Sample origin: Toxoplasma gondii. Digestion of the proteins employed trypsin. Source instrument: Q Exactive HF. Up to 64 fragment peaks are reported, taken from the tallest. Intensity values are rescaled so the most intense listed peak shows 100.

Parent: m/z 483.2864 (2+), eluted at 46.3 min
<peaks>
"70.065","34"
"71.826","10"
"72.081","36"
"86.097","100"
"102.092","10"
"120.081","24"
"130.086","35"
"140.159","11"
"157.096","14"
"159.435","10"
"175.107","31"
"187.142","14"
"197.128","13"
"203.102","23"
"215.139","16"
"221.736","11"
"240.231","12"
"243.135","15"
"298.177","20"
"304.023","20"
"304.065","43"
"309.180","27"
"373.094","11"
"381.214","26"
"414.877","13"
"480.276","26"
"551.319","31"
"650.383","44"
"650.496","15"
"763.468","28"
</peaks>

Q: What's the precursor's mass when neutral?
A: With 1.00728 as the proton mass, (m/z − 1.00728) × 2 = 964.558 Da.

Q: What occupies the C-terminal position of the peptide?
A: K = lysine.

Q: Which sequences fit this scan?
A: TTIVAVSFK
Match confidence: 0.99

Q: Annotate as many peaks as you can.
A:
72.081  V immonium
86.097  L/I immonium
120.081  F immonium
130.086  y1-NH3+
175.107  a2+
187.142  int TI-CO
197.128  int TI-H2O
203.102  b2+
215.139  int TI
298.177  b3-H2O+
381.214  y3+
480.276  y4+
551.319  y5+
650.383  y6+
763.468  y7+

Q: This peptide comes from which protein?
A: proteasome endopeptidase complex (TGME49_223590, S8GEM6), residues 170 to 178.

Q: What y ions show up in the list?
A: y3, y4, y5, y6 and y7.

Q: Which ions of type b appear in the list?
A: b2.